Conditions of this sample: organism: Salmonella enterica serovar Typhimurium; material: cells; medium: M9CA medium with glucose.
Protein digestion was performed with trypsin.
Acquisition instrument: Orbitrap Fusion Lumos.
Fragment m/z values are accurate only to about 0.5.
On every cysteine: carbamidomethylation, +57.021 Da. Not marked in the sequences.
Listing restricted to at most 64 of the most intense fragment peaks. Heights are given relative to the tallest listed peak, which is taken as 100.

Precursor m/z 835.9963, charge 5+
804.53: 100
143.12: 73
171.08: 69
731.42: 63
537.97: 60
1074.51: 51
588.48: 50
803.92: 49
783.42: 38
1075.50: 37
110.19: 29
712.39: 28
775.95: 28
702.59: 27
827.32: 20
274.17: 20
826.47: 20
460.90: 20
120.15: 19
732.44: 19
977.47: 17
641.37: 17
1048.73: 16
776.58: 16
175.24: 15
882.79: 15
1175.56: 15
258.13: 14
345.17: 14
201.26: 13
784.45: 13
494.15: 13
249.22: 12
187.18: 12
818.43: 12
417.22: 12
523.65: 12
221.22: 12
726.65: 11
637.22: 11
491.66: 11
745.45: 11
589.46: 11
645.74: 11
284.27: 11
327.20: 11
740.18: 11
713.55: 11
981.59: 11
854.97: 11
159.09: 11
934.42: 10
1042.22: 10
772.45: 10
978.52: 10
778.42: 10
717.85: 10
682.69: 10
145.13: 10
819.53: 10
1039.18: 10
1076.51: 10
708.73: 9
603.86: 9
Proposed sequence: VASGEAGGITQHIGAYHVETDNGM[+15.9949]ITFLDTPGHAAFTSMR
Confidence: 0.90
Alternative assignments: none in contention
Chemical formula: C180H275N51O60S2; Error: -0.6 ppm; Cleavages seen: 14 of 39; Residues the ladder does not order: V1-A2, G4-D21, N22-T26, L28-D29, T37-M39
Fragment assignments: a2 at 143.12, b2 at 171.08, y10^2 at 537.97, y10 at 1074.51, y11^2 at 588.48, y7 at 783.42, y10 13C at 1075.50, imm H at 110.19, y6 at 712.39, y14^2 at 775.95, y13^2 at 702.59, y15^2 or b10-NH3 at 826.47, y8^2 at 460.90, imm F at 120.15, y9 at 977.47, y5 at 641.37, y1 at 175.24, y11 at 1175.56, b3 at 258.13, y7 13C at 784.45, y4 at 494.15, y6 13C at 713.55, y19^2 at 1042.22, y9 13C at 978.52